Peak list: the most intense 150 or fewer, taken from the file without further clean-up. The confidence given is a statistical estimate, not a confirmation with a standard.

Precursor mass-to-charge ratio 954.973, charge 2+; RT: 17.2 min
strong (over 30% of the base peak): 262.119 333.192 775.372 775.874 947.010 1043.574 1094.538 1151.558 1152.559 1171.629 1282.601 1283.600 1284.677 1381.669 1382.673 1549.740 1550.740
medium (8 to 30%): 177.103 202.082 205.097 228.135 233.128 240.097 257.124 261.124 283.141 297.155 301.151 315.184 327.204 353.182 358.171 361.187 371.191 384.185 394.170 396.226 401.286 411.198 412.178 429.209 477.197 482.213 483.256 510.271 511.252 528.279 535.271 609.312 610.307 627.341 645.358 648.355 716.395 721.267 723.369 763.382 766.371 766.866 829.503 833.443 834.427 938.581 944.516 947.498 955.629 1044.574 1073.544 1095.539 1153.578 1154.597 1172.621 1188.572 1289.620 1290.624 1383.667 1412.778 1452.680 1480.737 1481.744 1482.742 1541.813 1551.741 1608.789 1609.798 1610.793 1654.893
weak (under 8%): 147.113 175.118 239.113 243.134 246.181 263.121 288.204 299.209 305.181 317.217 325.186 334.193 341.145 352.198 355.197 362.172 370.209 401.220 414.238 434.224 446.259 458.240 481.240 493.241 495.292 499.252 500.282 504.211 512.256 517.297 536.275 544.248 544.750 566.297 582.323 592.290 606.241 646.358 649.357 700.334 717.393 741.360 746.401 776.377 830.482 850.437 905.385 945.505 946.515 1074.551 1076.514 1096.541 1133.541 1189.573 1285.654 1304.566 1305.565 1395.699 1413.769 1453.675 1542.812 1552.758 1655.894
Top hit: NSVGAVVMGPYADLTEGTK (99%)
Elemental formula: C82H133N21O29S
Observed mass: 1907.931 Da
Identified fragments: 147.113 -> y1, 202.082 -> b2, 228.135 -> int(VGA), 283.141 -> b3-H2O, 301.151 -> b3, 305.181 -> y3, 327.204 -> int(VGAV), 341.145 -> b4-NH3, 358.171 -> b4, 401.220 -> int(AVVM), 411.198 -> b5-H2O, 412.178 -> b5-NH3, 429.209 -> b5, 434.224 -> y4, 499.252 -> y9²⁺, 500.282 -> a6, 510.271 -> b6-H2O, 511.252 -> b6-NH3, 512.256 -> b6-NH3 M+1, 528.279 -> b6, 535.271 -> y5, 536.275 -> y5 M+1, 627.341 -> b7, 648.355 -> y6, 649.357 -> y6 M+1, 741.360 -> b8-NH3, 763.382 -> y7, 834.427 -> y8, 1076.514 -> y10-H2O, 1094.538 -> y10, 1095.539 -> y10 M+1, 1096.541 -> y10 M+2, 1133.541 -> y11-H2O, 1151.558 -> y11, 1152.559 -> y11 M+1, 1282.601 -> y12, 1283.600 -> y12 M+1, 1381.669 -> y13, 1382.673 -> y13 M+1, 1383.667 -> y13 M+2, 1480.737 -> y14, 1481.744 -> y14 M+1, 1482.742 -> y14 M+2, 1608.789 -> y16, 1609.798 -> y16 M+1, 1610.793 -> y16 M+2

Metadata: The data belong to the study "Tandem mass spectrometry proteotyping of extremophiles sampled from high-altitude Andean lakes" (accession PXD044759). Digested with trypsin. MS/MS acquired on Q Exactive HF.